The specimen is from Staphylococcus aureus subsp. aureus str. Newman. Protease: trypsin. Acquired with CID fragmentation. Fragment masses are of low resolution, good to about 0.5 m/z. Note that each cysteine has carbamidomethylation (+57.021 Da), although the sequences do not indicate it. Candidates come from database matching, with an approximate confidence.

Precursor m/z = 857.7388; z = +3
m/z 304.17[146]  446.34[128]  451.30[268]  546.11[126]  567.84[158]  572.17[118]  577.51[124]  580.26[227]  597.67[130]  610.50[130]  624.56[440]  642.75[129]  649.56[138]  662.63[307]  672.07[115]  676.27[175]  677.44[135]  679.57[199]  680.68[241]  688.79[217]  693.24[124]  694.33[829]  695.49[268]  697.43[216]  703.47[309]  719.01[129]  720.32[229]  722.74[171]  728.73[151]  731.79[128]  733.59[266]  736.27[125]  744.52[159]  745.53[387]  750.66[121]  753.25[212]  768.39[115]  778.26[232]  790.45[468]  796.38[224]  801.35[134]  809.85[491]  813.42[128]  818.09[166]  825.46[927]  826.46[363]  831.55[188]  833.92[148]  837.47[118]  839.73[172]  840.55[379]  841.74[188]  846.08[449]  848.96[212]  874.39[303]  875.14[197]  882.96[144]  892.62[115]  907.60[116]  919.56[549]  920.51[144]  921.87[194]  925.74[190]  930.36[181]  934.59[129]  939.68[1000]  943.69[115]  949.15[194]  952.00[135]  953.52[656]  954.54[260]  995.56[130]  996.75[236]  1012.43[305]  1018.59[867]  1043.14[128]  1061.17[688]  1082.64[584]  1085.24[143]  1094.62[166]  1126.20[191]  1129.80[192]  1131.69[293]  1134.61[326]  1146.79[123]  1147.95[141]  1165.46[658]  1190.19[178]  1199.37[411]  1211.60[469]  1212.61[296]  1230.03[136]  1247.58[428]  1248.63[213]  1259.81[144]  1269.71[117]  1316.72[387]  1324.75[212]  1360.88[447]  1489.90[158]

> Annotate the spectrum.
304.17 is y2 +ER, 451.30 is y3 +F, 580.26 is y4 +E, 694.33 is y5 +N, 825.46 is y6 +M, 953.52 is y7 +Q, 1082.64 is y8 +E, 1211.60 is y9 +E, 1324.75 is y10 +L, 1012.43 is y16++, 1129.80 is y18++ +AY, 1165.46 is y19++ +A, 567.84 is b10++, 1247.58 is b11 +I, 624.56 is b11++, 1360.88 is b12 +L, 1489.90 is b13 +E, 745.53 is b13++, 809.85 is b14++ +E, 939.68 is b16++ +QM, 996.75 is b17++ +N, 1061.17 is b18++ +E, 1199.37 is b20++ +FE, 672.07 is b12-H2O++, 874.39 is b15++ or b8-NH3, 1134.61 is b10 or b19++, 695.49 is y5 isotope, 826.46 is y6 isotope, 954.54 is y7 isotope, 1212.61 is y9 isotope, 1248.63 is b11 isotope

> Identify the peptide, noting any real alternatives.
IEAAYQSQKDILEEQMNEFER (prob. 99%)

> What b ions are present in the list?
b10, b11, b12, b13, b14, b16, b17, b18 and b20.

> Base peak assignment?
Peak m/z 939.68 -> b16++: the first 16 residues (IEAAYQSQKDILEEQM), charge 2+.

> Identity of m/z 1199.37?
Assignment for m/z 1199.37: b20++, i.e. the first 20 residues (IEAAYQSQKDILEEQMNEFE), charge 2+.